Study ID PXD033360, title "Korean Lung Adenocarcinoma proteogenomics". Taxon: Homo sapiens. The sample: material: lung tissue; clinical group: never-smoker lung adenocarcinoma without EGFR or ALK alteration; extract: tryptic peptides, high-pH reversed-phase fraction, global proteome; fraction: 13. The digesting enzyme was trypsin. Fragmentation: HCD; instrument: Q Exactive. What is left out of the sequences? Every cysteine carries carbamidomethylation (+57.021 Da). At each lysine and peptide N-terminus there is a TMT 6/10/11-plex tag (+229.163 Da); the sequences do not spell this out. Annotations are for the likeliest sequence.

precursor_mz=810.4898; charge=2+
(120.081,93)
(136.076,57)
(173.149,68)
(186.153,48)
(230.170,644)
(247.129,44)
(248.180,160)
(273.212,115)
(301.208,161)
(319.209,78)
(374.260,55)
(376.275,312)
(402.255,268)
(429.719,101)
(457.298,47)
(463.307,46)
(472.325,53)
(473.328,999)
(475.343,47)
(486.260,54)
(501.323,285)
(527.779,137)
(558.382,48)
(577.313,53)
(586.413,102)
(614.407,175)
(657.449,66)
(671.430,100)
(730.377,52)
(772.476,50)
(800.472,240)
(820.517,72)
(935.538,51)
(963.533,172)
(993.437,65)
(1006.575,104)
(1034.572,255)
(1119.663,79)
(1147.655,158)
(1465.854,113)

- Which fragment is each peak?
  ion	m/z
y1 +K	376.275
y2 +P	473.328
y3 +L	586.413
y4 +A	657.449
y5 +Y	820.517
y7 +GE	1006.575
y8 +L	1119.663
b1 +A	301.208
b2 +T	402.255
b3 +V	501.323
b4 +L	614.407
b5 +G	671.430
b6 +E	800.472
b7 +Y	963.533
b8 +A	1034.572
b9 +L	1147.655
a1	273.212
a2	374.260
a6	772.476
a7	935.538
immonium Y	136.076
intact tag	230.170

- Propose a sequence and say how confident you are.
  1. ATVLGEYALPK	99%